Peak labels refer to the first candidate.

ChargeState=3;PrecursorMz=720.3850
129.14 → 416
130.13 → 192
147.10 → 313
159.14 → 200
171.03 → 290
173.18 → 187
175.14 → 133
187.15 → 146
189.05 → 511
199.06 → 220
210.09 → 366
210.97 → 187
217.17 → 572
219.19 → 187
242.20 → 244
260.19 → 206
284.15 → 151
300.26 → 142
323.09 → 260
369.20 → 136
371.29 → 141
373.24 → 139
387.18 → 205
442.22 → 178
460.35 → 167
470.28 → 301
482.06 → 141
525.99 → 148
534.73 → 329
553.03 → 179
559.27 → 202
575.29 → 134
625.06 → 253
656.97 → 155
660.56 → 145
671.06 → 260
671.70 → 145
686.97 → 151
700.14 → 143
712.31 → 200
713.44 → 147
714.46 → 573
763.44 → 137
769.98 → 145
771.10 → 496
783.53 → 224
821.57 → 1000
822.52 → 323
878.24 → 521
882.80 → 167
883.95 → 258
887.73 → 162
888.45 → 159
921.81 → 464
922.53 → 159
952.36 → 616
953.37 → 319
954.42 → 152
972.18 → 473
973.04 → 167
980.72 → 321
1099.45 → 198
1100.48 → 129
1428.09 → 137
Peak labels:
| m/z | ion |
|---|---|
| 129.14 | y1-H2O |
| 147.10 | y1 |
| 159.14 | Imm-W |
| 187.15 | y3++ |
| 189.05 | a2 |
| 199.06 | b2-H2O |
| 217.17 | b2 |
| 242.20 | y2-H2O |
| 260.19 | y2 |
| 300.26 | b3-H2O |
| 373.24 | y3 |
| 387.18 | b4-H2O |
| 460.35 | y4 |
| 534.73 | y9++ |
| 671.06 | y11++ |
| 771.10 | y13++ |
| 821.57 | y14++ |
| 878.24 | y15++ |
| 921.81 | y16++ |
| 972.18 | y17++ |
Peptide call: SETSITLSWSPPRQESIIK (confidence 99%)
Modifications: none; Formula: C95H155N25O32; Theoretical neutral mass: 2158.1270 Da; Precursor mass error: +2.9 ppm; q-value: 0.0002; Precursor neutral mass: 2158.133 Da

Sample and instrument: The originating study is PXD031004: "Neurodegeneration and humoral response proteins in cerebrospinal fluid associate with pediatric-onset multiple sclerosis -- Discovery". The sample comes from Homo sapiens. Sample details: material: cerebrospinal fluid; time: first demyelinating attack. Digestion protease: trypsin. Acquisition was done on Orbitrap Fusion. The fragment scans are low resolution (about ±0.5 m/z).